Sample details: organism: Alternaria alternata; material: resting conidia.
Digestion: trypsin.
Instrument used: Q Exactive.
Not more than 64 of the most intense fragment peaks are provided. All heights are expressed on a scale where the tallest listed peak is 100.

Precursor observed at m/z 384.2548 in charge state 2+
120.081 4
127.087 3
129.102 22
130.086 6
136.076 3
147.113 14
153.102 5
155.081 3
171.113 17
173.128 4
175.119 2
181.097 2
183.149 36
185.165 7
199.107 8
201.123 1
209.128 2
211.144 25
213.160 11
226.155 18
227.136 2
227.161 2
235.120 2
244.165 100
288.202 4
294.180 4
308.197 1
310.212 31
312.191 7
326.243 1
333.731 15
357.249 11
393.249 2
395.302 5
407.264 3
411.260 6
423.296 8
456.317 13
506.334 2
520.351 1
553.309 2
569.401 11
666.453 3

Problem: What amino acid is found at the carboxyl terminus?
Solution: Lysine (K).

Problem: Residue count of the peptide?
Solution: 7 residues in total.

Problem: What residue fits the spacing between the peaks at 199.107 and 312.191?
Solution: Gap: 113.084 | Match: leucine or isoleucine (L/I) | Residue mass: 113.084

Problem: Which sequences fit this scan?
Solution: TPIVIPK
ID confidence: 99%

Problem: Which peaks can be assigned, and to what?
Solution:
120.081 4 n/a
127.087 3 n/a
129.102 22 y1-H2O
130.086 6 y1-NH3
136.076 3 n/a
147.113 14 y1
153.102 5 n/a
155.081 3 n/a
171.113 17 a2
173.128 4 n/a
175.119 2 n/a
181.097 2 b2-H2O
183.149 36 internal-PI-CO
185.165 7 internal-IV-CO
199.107 8 b2
201.123 1 n/a
209.128 2 n/a
211.144 25 internal-PI
213.160 11 internal-IV
226.155 18 y2-H2O
227.136 2 y2-NH3
227.161 2 n/a
235.120 2 n/a
244.165 100 y2
288.202 4 n/a
294.180 4 b3-H2O
308.197 1 n/a
310.212 31 internal-PIV
312.191 7 b3
326.243 1 internal-IVI
333.731 15 y6^2
357.249 11 y3
393.249 2 b4-H2O
395.302 5 n/a
407.264 3 n/a
411.260 6 b4
423.296 8 internal-PIVI
456.317 13 y4
506.334 2 b5-H2O
520.351 1 internal-PIVIP
553.309 2 n/a
569.401 11 y5
666.453 3 y6

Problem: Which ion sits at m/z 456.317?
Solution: m/z 456.317 corresponds to y4, i.e. the last 4 residues (VIPK), charge 1+.

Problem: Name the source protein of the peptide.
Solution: Large ribosomal subunit protein eL14 domain-containing protein (CC77DRAFT_954299, A0A177E1L5, Alternaria alternata), residues 470 to 476; the same sequence is also encoded elsewhere (other genes: 1).